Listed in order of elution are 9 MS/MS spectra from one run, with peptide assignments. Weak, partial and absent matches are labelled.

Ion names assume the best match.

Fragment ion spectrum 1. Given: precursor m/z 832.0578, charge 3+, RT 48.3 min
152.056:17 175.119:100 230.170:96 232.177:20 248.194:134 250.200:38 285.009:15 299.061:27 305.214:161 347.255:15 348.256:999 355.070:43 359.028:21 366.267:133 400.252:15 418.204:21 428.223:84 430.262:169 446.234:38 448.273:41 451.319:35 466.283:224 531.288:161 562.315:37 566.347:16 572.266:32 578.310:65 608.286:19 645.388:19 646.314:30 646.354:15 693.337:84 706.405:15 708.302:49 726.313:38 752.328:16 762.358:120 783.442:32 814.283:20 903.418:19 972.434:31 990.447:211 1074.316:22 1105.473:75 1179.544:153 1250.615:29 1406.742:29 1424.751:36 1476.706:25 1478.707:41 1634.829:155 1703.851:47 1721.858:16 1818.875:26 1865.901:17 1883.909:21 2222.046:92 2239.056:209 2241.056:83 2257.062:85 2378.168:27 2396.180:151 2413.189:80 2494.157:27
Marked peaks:
  305.214 tag ion
  531.288 y4
  762.358 b5-H2O
  175.119 y1
  693.337 b4
  578.310 b3
  1703.851 y12-H3PO4
  1424.751 b8
  972.434 y8-H3PO4
  646.314 y5
  1406.742 b8-H2O
  2494.157 p
  1818.875 y13-H3PO4
  418.204 y3
  903.418 y7
  1865.901 b12-H3PO4
  646.354 b7-H2O^2
Peptide: (+304.21)-GTDDSPK(+304.21)N(+0.98)S(+79.97)QEDLQDR
Match confidence: 90%
Precursor mass error: -0.1 ppm

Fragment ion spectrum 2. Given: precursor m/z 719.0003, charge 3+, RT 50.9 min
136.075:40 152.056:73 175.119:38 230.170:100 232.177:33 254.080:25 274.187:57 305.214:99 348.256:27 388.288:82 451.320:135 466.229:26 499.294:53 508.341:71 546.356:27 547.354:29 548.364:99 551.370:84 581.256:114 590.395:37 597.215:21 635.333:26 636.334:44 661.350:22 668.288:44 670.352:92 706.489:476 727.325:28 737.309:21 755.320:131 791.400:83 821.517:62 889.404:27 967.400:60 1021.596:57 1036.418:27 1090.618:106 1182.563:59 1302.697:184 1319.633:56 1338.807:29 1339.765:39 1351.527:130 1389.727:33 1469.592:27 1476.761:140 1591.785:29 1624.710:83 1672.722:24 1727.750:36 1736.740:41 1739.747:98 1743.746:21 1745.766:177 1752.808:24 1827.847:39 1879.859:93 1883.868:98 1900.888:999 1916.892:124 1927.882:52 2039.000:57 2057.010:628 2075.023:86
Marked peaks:
  706.489 y3
  1302.697 y9-H3PO4
  1476.761 y11-H3PO4
  451.320 y1
  1090.618 y7-H3PO4
  305.214 tag ion
  821.517 y4
  1021.596 y6
  590.395 y2-NH3
  1389.727 y10-H3PO4
  1591.785 y12-H3PO4
  1672.722 y12-NH3
Peptide: (+304.21)-C(+57.02)DSSPDS(+79.97)AEDVRK(+304.21) picked at isotope +1
Match confidence: 75%
Could also be: none of these (25%)

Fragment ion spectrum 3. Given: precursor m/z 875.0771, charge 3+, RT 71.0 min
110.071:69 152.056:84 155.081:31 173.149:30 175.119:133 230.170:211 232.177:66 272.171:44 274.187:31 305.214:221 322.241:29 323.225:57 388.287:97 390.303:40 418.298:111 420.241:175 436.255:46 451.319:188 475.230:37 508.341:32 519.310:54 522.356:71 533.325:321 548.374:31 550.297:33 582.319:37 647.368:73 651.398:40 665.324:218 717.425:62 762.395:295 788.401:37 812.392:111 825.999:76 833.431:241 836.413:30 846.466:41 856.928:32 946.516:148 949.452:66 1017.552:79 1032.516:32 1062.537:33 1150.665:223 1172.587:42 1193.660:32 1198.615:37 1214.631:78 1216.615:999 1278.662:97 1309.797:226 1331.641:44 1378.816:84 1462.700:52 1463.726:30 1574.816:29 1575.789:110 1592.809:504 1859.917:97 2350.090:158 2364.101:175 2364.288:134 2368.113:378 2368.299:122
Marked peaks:
  305.214 tag ion
  665.324 b3
  175.119 y1
  812.392 b4
  1575.789 y11-H3PO4
  1859.917 y13-H3PO4
  1278.662 y8
  110.071 imm(H)
  949.452 b5
  1462.700 y10-H3PO4
  436.255 b1
  272.171 y2
  582.319 y7^2
  475.230 b5^2
  788.401 y11-H3PO4^2
  1062.537 b6
  550.297 b2
  856.928 y12-H3PO4^2
Peptide: (+304.21)-MNDFHIS(+79.97)DDEEK(+304.21)NSPR picked at isotope +1
Match confidence: 99%

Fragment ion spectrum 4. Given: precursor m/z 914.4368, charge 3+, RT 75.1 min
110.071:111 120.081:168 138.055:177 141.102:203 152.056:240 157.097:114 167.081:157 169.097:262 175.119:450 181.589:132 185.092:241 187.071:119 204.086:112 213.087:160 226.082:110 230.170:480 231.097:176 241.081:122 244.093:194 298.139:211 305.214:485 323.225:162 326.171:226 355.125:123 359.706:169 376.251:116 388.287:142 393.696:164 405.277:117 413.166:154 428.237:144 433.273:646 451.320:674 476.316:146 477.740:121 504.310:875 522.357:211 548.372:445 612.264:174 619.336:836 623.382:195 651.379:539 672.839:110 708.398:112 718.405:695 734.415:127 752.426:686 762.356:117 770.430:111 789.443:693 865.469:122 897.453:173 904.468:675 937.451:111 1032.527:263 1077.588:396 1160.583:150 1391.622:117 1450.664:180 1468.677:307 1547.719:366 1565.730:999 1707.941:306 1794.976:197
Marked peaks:
  1565.730 y16-H3PO4
  504.310 b2
  752.426 b4
  433.273 b1
  651.379 b3
  305.214 tag ion
  175.119 y1
  1077.588 b7
  1468.677 y15-H3PO4
  326.171 internal PID
  623.382 a3
  244.093 internal AGD
  120.081 imm(F)
  393.696 y7^2
  476.316 a2
  428.237 y3-H2O
  734.415 b4-H2O
  477.740 y9-H3PO4^2
  405.277 a1
Peptide: (+304.21)-QAFTPIDPPSGSADVS(+79.97)PAGDRDR picked at isotope +1
Match confidence: 85%
Could also be: none of these (15%)

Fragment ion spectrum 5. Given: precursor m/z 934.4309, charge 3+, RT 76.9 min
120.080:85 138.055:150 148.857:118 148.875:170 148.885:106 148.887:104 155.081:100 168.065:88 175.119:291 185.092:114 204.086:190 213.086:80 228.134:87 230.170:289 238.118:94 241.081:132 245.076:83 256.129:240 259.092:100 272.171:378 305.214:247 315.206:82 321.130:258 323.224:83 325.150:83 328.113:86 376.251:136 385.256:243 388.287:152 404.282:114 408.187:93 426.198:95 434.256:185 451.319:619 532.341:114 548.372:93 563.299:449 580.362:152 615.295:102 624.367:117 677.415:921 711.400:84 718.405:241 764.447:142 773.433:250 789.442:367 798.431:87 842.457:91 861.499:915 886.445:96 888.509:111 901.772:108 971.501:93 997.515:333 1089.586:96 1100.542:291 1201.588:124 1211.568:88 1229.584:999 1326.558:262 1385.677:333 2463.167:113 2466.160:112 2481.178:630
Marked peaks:
  1385.677 y14-H3PO4
  997.515 y10-H3PO4
  175.119 y1
  305.214 tag ion
  385.256 y3
  376.251 b1
  624.367 b3
  798.431 b5
  120.080 imm(F)
  711.400 b4
Peptide: (+304.21)-ATFSSM(+15.99)SGLDSVSDSGEGRGS(+79.97)PLR picked at isotope +1
Match confidence: 65%
Could also be: (+304.21)-ATFSSM(+15.99)SGLDSVSDS(+79.97)GEGRGSPLR picked at isotope +1 (10%); none of these (25%)

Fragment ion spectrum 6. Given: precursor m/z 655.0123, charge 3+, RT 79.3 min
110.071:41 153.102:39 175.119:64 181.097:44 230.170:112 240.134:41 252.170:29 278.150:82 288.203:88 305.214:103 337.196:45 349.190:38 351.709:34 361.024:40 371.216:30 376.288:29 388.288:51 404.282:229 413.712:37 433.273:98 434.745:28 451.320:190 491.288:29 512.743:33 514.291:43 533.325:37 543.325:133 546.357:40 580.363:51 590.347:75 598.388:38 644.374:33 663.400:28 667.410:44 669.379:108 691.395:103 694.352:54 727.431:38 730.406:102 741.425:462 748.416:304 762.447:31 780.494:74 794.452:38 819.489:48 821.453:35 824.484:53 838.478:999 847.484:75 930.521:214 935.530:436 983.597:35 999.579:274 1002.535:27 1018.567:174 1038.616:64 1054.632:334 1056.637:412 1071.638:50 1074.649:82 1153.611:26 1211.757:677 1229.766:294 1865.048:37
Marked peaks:
  838.478 y8
  741.425 y7
  935.530 y9
  404.282 b1
  930.521 b7-H3PO4
  1018.567 y10-H2O
  543.325 y5
  305.214 tag ion
  730.406 b5-H3PO4
  590.347 b3
  175.119 y1
  533.325 b2
  821.453 y8-NH3
  644.374 y6
  371.216 y7^2
  376.288 a1
Peptide: (+304.21)-VQ(+0.98)GT(+79.97)GVTPPPTPLGTR
Match confidence: 80%
Could also be: none of these (20%)

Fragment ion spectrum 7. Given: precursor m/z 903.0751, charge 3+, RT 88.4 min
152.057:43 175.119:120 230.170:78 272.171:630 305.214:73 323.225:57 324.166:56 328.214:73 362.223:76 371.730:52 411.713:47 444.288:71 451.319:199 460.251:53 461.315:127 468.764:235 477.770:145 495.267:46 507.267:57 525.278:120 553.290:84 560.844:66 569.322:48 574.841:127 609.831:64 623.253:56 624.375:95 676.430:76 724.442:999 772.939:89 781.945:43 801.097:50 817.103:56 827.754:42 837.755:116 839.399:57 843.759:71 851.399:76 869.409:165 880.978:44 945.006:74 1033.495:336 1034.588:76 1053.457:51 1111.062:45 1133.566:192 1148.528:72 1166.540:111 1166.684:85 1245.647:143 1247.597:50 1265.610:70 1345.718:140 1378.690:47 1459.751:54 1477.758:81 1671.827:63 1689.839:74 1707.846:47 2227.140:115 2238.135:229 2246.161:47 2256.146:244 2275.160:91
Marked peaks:
  724.442 b4-H3PO4
  272.171 y2
  468.764 b6-H3PO4^2
  1133.566 b7
  869.409 y8-H3PO4
  1345.718 b9
  574.841 b8-H3PO4^2
  461.315 b1
  175.119 y1
  525.278 y5-H3PO4
  624.375 b9-H3PO4^2
  305.214 tag ion
  328.214 b3^2
  623.253 y5
  411.713 b4^2
Peptide: (+304.21)-RPPS(+79.97)PDVIVLS(+79.97)DSEQPSS(+79.97)PR
Match confidence: 85%
Could also be: (+304.21)-RPPS(+79.97)PDVIVLSDS(+79.97)EQPSS(+79.97)PR (5%); (+304.21)-RPPS(+79.97)PDVIVLS(+79.97)DSEQPS(+79.97)SPR (5%)
Precursor mass error: +0.2 ppm

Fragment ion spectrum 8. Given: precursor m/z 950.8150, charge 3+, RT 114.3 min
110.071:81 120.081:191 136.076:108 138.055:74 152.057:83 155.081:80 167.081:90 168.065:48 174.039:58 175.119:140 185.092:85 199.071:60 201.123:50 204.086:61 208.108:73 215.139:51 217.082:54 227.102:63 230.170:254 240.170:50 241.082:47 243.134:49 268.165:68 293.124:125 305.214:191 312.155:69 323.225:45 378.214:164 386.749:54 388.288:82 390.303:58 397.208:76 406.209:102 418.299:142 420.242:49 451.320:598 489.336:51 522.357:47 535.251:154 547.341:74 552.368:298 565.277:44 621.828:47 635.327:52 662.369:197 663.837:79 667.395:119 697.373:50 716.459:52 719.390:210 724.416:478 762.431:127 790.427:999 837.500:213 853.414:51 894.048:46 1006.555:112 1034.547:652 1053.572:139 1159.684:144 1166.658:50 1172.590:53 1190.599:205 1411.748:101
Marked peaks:
  790.427 b5
  1034.547 b7
  451.320 y1
  724.416 y4
  552.368 y2
  837.500 y5
  719.390 b4
  1190.599 b9-H3PO4
  662.369 b3
  305.214 tag ion
  120.081 imm(F)
  418.299 b1
  1053.572 y7
  762.431 a5
  667.395 y3
  1006.555 a7
  167.081 internal SP-H2O
  185.092 internal SP
  155.081 internal PG
  397.208 internal PGIE
  547.341 b2
  268.165 internal PGI
  199.071 internal SE-H2O
  390.303 a1
  217.082 internal SE
  215.139 internal IE-CO
  1166.658 y8
  201.123 internal LS
  243.134 internal IE
Peptide: (+304.21)-LEN(+0.98)GAPFS(+79.97)SPGIELSELGDTK(+304.21)
Match confidence: 90%
Precursor mass error: -0.0 ppm

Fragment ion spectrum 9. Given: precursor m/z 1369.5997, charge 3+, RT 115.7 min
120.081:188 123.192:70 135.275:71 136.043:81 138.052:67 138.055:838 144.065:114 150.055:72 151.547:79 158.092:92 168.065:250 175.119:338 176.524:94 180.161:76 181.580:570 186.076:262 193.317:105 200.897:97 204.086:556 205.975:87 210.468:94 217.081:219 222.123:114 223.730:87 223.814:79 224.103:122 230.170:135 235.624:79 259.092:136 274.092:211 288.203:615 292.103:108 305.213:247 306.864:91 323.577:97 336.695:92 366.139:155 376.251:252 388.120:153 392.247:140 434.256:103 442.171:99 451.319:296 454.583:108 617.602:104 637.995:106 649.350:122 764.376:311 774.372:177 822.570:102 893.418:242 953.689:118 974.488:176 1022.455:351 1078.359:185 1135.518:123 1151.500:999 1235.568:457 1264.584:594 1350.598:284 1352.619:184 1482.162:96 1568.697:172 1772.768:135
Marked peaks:
  1151.500 b7
  288.203 y2
  1264.584 b8
  1235.568 y10
  1022.455 b6
  175.119 y1
  764.376 b4
  1350.598 y11
  305.213 tag ion
  893.418 b5
  217.081 internal SE
  120.081 imm(F)
  774.372 y6
  974.488 y8
  1568.697 y13
  392.247 b1
  259.092 internal EE
  649.350 b3
  158.092 y1-NH3
Peptide: (+304.21)-SQEDEEEISTS(+79.97)PGVSEFVSDAFDTC(+57.02)SLNQEDLR picked at isotope +2
Match confidence: 55%
Could also be: (+304.21)-SQEDEEEISTSPGVSEFVS(+79.97)DAFDTC(+57.02)SLNQEDLR picked at isotope +2 (10%); (+304.21)-SQEDEEEISTSPGVS(+79.97)EFVSDAFDTC(+57.02)SLNQEDLR picked at isotope +2 (10%); (+304.21)-SQEDEEEIST(+79.97)SPGVSEFVSDAFDTC(+57.02)SLNQEDLR picked at isotope +2 (5%); none of these (20%)

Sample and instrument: The sample analysed here came from Mus musculus. The sample: material: chondrocytes; extract: phosphopeptide enriched (Fe-NTA); fraction: 05. Digested with trypsin. Spectra from Orbitrap Fusion Lumos.